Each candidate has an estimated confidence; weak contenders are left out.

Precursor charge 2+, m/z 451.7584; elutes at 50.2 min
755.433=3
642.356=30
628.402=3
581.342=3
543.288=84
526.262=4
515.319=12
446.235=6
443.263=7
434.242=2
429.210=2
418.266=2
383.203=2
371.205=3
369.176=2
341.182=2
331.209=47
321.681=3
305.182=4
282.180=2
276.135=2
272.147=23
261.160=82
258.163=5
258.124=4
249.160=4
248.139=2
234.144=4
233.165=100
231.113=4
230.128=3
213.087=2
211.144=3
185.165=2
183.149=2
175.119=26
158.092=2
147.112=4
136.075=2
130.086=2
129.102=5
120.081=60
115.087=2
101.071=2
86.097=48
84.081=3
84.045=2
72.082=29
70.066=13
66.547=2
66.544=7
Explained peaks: 175.119 (y(1) +R) | 331.209 (y(3) +GV) | 446.235 (y(4) +D) | 543.288 (y(5) +P) | 272.147 (y(5)^2+) | 642.356 (y(6) +V) | 321.681 (y(6)^2+) | 755.433 (y(7) +L) | 261.160 (b(2) +FL) | 158.092 (y(1)-NH3) | 429.210 (y(4)-NH3) | 526.262 (y(5)-NH3) | 233.165 (a(2)) | 213.087 (int. PD) | 369.176 (int. VPDG) | 70.066 (immonium P) | 72.082 (immonium V) | 86.097 (immonium L/I) | 120.081 (immonium F)
First choice: FLVPDGVR
Match confidence: very strong, 99%
Modified residues: none; Molecular formula: C42H67N11O11; Monoisotopic mass: 901.5022 Da; Precursor mass error: +0.1 ppm; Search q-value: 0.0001; Taxon: Myxococcus xanthus; Neutral mass: 901.502 Da; Residues whose order the peaks leave open: G6-V7
Probable co-eluting peptide: QFLPLASK, charge 2, m/z 452.27; its peaks: 147.112 (y(1)) | 234.144 (y(2)) | 276.135 (b(2)) | 305.182 (y(3)) | 418.266 (y(4)) | 515.319 (y(5)) | 628.402 (y(6))

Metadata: Taxonomy: Myxococcus xanthus DK 1622. Experimental condition: strain: DK1622 derivative. Proteins were subjected to digestion with trypsin. The measurements were made on Q Exactive.